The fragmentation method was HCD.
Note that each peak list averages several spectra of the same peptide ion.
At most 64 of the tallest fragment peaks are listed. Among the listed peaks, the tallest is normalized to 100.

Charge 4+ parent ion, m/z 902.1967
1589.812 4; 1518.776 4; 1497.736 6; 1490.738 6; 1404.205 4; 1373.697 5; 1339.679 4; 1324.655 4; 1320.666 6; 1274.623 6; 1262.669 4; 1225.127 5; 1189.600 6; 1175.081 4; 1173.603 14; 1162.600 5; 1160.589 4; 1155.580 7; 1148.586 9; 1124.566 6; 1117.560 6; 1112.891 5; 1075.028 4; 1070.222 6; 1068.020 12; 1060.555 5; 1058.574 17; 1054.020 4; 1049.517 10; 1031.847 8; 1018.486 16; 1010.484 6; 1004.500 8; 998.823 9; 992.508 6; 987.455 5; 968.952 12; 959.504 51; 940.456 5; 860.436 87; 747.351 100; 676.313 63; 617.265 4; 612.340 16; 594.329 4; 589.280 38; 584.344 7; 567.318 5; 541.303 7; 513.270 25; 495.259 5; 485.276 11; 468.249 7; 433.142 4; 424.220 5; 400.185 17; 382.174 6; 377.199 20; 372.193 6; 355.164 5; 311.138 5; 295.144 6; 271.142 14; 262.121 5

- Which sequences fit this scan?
  AAGAELVGMEDLAEQIKKGEMNFDVVIASPDAMR
How sure: 99%

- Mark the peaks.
  NF internal at 262.121 | b4 at 271.142 | y5^2 at 295.144 | a5 at 372.193 | y3 at 377.199 | b5-18 at 382.174 | b5 at 400.185 | GMED internal at 433.142 | a6 at 485.276 | b6-18 at 495.259 | b6 at 513.270 | a7 at 584.344 | y5 at 589.280 | b7-18 at 594.329 | b7 at 612.340 | y6 at 676.313 | y7 at 747.351 | y8 at 860.436 | y17^2 at 940.456 | y9 at 959.504 | y27^3 at 998.823 | y28^3 at 1031.847 | y10 at 1058.574 | y11 at 1173.603 | y21^2 at 1189.600 | y22^2 at 1225.127 | b24^2 at 1274.623 | y12 at 1320.666 | b26^2 at 1373.697 | y27^2 at 1497.736